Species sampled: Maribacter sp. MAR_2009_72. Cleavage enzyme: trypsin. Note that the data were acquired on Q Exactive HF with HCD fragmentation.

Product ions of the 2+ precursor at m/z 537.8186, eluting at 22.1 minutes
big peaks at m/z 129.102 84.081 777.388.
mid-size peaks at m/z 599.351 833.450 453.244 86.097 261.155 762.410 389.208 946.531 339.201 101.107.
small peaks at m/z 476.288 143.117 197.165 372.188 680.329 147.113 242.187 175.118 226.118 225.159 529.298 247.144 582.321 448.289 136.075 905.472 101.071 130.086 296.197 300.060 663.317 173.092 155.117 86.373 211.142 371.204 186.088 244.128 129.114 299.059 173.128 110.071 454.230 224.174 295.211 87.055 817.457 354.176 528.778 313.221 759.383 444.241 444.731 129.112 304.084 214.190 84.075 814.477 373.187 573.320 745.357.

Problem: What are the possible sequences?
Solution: KLAYPIQNK
P(correct): 99%

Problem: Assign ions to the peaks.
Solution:
| m/z | ion |
|---|---|
| 147.113 | y1 |
| 261.155 | y2 |
| 389.208 | y3 |
| 599.351 | y5 |
| 762.410 | y6 |
| 833.450 | y7 |
| 946.531 | y8 |
| 242.187 | b2 |
| 313.221 | b3 |
| 476.288 | b4 |
| 814.477 | b7 |
| 129.102 | y1-H2O |
| 130.086 | y1-NH3 |
| 244.128 | y2-NH3 |
| 371.204 | y3-H2O |
| 372.188 | y3-NH3 |
| 582.321 | y5-NH3 |
| 224.174 | b2-H2O |
| 225.159 | b2-NH3 |
| 295.211 | b3-H2O |
| 296.197 | b3-NH3 |
| 101.107 | a1 |
| 214.190 | a2 |
| 448.289 | a4 |
| 529.298 | prec-NH3^2 |
| 339.201 | PIQ internal |
| 453.244 | PIQN internal |
| 84.081 | Imm-K-NH3 |
| 86.097 | Imm-L/I |
| 87.055 | Imm-N |
| 101.071 | Imm-Q |
| 136.075 | Imm-Y |

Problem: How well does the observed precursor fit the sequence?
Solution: Expected m/z 537.8189; deviation -0.6 ppm.

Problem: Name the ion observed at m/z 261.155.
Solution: Assignment for m/z 261.155: y2, i.e. the last 2 residues (NK), charge 1+.

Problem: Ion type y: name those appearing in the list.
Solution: y1, y2, y3, y5, y6, y7 and y8.

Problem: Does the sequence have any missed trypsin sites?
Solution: No cut occurred after K1, so the count is 1.